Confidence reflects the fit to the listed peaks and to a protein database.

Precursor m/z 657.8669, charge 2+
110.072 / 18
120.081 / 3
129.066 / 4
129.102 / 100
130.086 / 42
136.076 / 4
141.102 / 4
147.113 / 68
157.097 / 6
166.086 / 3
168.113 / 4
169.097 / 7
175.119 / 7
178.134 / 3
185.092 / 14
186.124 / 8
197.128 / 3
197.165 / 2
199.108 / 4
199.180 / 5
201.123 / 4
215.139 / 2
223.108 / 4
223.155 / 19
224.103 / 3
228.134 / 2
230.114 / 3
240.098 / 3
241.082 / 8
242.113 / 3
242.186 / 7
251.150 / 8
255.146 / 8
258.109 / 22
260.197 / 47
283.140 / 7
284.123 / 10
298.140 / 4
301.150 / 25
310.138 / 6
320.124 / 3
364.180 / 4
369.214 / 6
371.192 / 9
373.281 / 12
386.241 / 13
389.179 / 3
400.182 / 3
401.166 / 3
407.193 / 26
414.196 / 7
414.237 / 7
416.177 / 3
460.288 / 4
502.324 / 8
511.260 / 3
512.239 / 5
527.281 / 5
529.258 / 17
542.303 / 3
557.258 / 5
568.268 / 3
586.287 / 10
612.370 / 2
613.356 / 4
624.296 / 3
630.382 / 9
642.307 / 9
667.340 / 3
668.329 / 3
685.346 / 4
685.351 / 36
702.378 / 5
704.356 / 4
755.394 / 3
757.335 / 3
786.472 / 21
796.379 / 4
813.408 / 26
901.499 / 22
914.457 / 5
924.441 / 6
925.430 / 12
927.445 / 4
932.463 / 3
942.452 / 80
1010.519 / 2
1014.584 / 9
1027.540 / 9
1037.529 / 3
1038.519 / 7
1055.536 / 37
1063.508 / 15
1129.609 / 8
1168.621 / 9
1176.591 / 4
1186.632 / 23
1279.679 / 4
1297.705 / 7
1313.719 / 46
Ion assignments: y1-H2O at 129.10; y1-NH3 at 130.09; y1 at 147.11; internal GV at 157.10; b2-H2O at 168.11; b2-NH3 at 169.10; b2 at 186.12; internal VQ at 228.13; internal QE-CO at 230.11; internal QE-H2O at 240.10; y2-H2O at 242.19; internal QE at 258.11; y2 at 260.20; b3-H2O at 283.14; b3-NH3 at 284.12; b3 at 301.15; internal QEI at 371.19; y3 at 373.28; a4 at 386.24; internal DGVQ at 400.18; internal GDID at 401.17; internal GVQE at 414.20; b4 at 414.24; y4 at 502.32; b5-NH3 at 512.24; b5 at 529.26; b6-H2O at 568.27; b6 at 586.29; y5-H2O at 612.37; y5-NH3 at 613.36; y5 at 630.38; b7-H2O at 667.34; b7-NH3 at 668.33; b7 at 685.35; y7 at 786.47; b8-NH3 at 796.38; b8 at 813.41; y8 at 901.50; a9 at 914.46; b9-H2O at 924.44; b9-NH3 at 925.43; b9 at 942.45; y9 at 1014.58; a10 at 1027.54; b10-H2O at 1037.53; b10-NH3 at 1038.52; b10 at 1055.54; y10 at 1129.61; b11 at 1168.62; y11 at 1186.63
Peptide candidates:
1. KGDIDGVQEIIK (0.99)
PTMs: none; Formula: C57H99N15O20; Calculated monoisotopic mass: 1313.7191 Da; Precursor mass error: +0.1 ppm; Bond coverage: 11 of 11; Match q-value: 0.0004

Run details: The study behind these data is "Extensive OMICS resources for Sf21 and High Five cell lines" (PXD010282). Species in the dataset: Spodoptera frugiperda and Trichoplusia ni. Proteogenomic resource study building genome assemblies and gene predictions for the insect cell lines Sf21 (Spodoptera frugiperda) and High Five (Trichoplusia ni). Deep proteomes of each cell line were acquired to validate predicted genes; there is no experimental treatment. Experimental condition: strain: Sf21; material: cells; extract: tryptic peptides, high pH reversed-phase prefractionated; method: MaxQuant Andromeda peak list, HCD FTMS. The protease here was trypsin. Where isotope peaks gave a fragment's charge, it was converted to its singly charged m/z.